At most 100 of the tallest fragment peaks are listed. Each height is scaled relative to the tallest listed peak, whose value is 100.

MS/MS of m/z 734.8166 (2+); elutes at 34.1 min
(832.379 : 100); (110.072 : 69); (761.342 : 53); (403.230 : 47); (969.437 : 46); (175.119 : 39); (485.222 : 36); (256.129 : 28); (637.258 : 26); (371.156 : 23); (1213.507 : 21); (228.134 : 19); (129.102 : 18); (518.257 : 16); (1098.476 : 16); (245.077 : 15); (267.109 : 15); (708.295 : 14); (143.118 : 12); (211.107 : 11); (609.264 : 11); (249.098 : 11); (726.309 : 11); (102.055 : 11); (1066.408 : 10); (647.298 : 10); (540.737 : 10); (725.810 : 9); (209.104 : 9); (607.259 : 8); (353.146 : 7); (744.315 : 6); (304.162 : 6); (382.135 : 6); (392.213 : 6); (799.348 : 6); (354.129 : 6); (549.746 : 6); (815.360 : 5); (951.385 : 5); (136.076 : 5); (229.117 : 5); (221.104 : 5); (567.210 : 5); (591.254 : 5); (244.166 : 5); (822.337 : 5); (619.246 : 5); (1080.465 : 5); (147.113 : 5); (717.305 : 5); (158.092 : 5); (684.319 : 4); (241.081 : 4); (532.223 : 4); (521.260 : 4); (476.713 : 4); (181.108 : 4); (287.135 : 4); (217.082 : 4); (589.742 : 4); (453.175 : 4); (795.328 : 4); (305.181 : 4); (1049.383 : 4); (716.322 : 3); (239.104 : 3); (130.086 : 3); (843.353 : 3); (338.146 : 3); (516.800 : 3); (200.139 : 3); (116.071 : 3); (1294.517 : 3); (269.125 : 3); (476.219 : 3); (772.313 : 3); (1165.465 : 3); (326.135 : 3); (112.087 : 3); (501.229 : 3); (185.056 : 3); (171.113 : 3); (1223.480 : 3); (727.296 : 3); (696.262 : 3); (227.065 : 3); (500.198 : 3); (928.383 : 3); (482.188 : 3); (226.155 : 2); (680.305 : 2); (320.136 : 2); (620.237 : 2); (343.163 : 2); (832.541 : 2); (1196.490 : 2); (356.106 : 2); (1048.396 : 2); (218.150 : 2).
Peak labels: 175.119 (y1 +R), 304.162 (y2 +E), 403.230 (y3 +V), 518.257 (y4 +D), 647.298 (y5 +E), 761.342 (y6 +N), 832.379 (y7 +A), 969.437 (y8 +H), 485.222 (y8(2+)), 1098.476 (y9 +E), 549.746 (y9(2+)), 1213.507 (y10 +D), 607.259 (y10(2+)), 256.129 (b2 +[Formyl]-NI), 371.156 (b3 +D), 500.198 (b4 +E), 637.258 (b5 +H), 708.295 (b6 +A), 822.337 (b7 +N), 951.385 (b8 +E), 1066.408 (b9 +D), 1165.465 (b10 +V), 1294.517 (b11 +E), 158.092 (y1-17), 287.135 (y2-17), 501.229 (y4-17), 744.315 (y6-17), 815.360 (y7-17), 476.219 (y8-18(2+)), 476.713 (y8-17(2+)), 1080.465 (y9-18), 540.737 (y9-18(2+)), 1196.490 (y10-17), 239.104 (b2-17), 353.146 (b3-18), 354.129 (b3-17), 482.188 (b4-18), 619.246 (b5-18), 1048.396 (b9-18), 1049.383 (b9-17), 228.134 (a2), 343.163 (a3), 609.264 (a5), 725.810 (p-18(2+)), 726.309 (p-17(2+)), 181.108 (internal HA-28), 209.104 (internal HA), 217.082 (internal DE-28), 227.065 (internal DE-18), 229.117 (internal ID), 245.077 (internal DE), 249.098 (internal EH-18), 267.109 (internal EH), 320.136 (internal EHA-18), 338.146 (internal EHA), 382.135 (internal DEH), 453.175 (internal DEHA), 102.055 (E immonium), 110.072 (H immonium), 112.087 (R-17 immonium)
Match: [Formyl]-NIDEHANEDVER [60%]; alternatively something else [40%]
Observed mass: 1467.619 Da

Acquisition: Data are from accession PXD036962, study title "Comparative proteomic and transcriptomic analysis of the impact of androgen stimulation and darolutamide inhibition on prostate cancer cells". Species of origin: Homo sapiens. Recorded for this sample: strain: VCaP; material: prostate cancer cell line. The proteins underwent trypsin digestion. Which instrument and fragmentation? Q Exactive Plus and HCD.